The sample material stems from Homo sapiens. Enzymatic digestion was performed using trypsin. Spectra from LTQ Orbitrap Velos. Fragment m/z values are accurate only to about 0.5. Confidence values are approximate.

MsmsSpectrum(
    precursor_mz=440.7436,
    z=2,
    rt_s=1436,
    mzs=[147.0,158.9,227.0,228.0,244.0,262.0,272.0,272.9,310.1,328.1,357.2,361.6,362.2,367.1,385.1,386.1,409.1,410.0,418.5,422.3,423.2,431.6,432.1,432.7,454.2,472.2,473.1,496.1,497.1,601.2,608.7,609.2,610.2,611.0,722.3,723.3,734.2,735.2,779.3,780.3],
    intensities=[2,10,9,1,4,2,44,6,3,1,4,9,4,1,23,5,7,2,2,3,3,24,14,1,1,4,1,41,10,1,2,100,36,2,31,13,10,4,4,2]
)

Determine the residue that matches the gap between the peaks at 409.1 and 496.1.
Taking the difference yields 87.0, in agreement with serine (S), residue mass 87.0.

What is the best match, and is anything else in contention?
TGILSFDK, near certain

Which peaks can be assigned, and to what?
147.0 y1
158.9 b2
262.0 y2
272.0 b3
357.2 a4
361.6 y6^2
367.1 b4-H2O
385.1 b4
386.1 b4 iso1
409.1 y3
410.0 y3 iso1
431.6 parent-H2O^2
454.2 b5-H2O
472.2 b5
473.1 b5 iso1
496.1 y4
497.1 y4 iso1
601.2 b6-H2O
609.2 y5
610.2 y5 iso1
722.3 y6
723.3 y6 iso1
734.2 b7
735.2 b7 iso1
779.3 y7
780.3 y7 iso1

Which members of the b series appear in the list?
b2, b3, b4, b5 and b7.